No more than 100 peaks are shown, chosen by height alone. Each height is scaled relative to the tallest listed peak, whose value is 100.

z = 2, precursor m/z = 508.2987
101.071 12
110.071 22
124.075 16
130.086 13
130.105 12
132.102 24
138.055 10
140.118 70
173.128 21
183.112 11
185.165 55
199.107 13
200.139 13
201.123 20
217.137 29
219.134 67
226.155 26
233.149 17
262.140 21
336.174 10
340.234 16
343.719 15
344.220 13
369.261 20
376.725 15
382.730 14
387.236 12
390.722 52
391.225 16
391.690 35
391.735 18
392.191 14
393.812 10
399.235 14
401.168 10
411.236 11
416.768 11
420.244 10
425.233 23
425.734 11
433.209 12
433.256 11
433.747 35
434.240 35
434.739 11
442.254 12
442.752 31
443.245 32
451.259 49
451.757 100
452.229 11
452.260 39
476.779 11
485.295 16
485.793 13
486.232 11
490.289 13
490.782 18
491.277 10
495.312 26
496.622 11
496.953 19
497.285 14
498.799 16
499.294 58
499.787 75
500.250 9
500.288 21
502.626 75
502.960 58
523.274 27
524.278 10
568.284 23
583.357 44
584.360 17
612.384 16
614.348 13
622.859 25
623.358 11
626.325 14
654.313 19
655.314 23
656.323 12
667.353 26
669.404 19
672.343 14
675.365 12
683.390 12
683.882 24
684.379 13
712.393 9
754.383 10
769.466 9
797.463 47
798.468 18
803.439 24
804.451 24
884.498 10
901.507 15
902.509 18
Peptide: LVRKDGQSL
Estimated confidence: 0.99
Formula: C43H78N14O14
Monoisotopic mass: 1014.5822 Da
Precursor error: +0.6 ppm
Bonds covered: 7 of 8
Neutral mass: 1014.583 Da
Order taken from the database: K4-D5
What each peak is:
m/z 132.102: y1
m/z 219.134: y2
m/z 803.439: y7
m/z 902.509: y8
m/z 451.757: y8(2+)
m/z 369.261: b3
m/z 612.384: b5
m/z 669.404: b6
m/z 797.463: b7
m/z 399.235: b7(2+)
m/z 884.498: b8
m/z 442.752: b8(2+)
m/z 201.123: y2-H2O
m/z 443.245: y8-NH3(2+)
m/z 390.722: b7-NH3(2+)
m/z 433.747: b8-H2O(2+)
m/z 434.240: b8-NH3(2+)
m/z 185.165: a2
m/z 769.466: a7
m/z 499.294: prec-H2O(2+)
m/z 499.787: prec-NH3(2+)
m/z 101.071: imm(Q)
m/z 391.225: b7-NH3(2+)+i
m/z 434.739: b8-NH3(2+)+i
m/z 452.260: y8(2+)+i
m/z 500.288: prec-NH3(2+)+i
m/z 798.468: b7+i

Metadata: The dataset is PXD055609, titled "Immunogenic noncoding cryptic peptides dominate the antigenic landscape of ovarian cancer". The sample comes from Homo sapiens. Tumor tissue or ascites cells lysed in detergent buffer, precleared on Protein A-Sepharose, HLA class I-peptide complexes immunoaffinity-enriched, peptides eluted with 1% TFA and C18 stage-tip purified; LC-MS/MS on Orbitrap Eclipse, searched against RNA-seq-derived noncoding database. Sample details: clinical group: metastatic ovarian cancer; extract: HLA class I immunopeptidome. Take into account that no protease digestion was applied to these peptides. Spectra were recorded on Orbitrap Eclipse using HCD fragmentation.